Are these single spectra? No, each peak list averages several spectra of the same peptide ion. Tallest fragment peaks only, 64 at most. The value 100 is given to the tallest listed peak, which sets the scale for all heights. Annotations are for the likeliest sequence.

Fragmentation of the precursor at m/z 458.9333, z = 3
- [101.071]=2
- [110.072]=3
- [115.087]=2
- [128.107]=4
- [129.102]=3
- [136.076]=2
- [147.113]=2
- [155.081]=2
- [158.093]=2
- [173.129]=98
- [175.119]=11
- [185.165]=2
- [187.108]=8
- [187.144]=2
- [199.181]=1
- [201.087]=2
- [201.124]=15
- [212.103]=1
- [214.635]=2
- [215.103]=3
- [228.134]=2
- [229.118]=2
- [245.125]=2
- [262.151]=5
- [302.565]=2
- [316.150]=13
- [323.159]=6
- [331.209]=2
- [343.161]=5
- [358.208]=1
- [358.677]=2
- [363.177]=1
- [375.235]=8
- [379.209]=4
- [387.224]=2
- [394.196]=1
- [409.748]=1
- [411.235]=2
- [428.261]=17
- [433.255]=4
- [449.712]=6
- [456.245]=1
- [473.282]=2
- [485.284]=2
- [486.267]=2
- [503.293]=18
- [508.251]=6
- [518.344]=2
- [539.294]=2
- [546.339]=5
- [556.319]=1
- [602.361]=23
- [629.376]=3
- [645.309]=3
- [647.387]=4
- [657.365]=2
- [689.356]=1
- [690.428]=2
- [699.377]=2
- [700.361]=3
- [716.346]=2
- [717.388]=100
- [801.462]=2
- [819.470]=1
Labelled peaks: 428.261 y4, 175.119 y1, 546.339 b4, 433.255 b3, 647.387 b5, 629.376 b5-H2O, 657.365 y6, 801.462 b7-H2O, 101.071 Q immonium, 518.344 a4, 411.235 y4-NH3, 158.093 y1-NH3, 214.635 y4++, 136.076 Y immonium, 331.209 y3, 539.294 y5-NH3, 556.319 y5, 819.470 b7
Ranking:
- RIYITATQPGVR (fairly high)
Molecular formula: C61H103N19O17 | Calculated monoisotopic mass: 1373.7779 Da | Matched intensity: 15% | Cleavages seen: 8 of 11 | Order not fixed by the main ion series: R1-Y3, G10-V11

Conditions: The sample material stems from Escherichia coli. Which fragmentation method? HCD.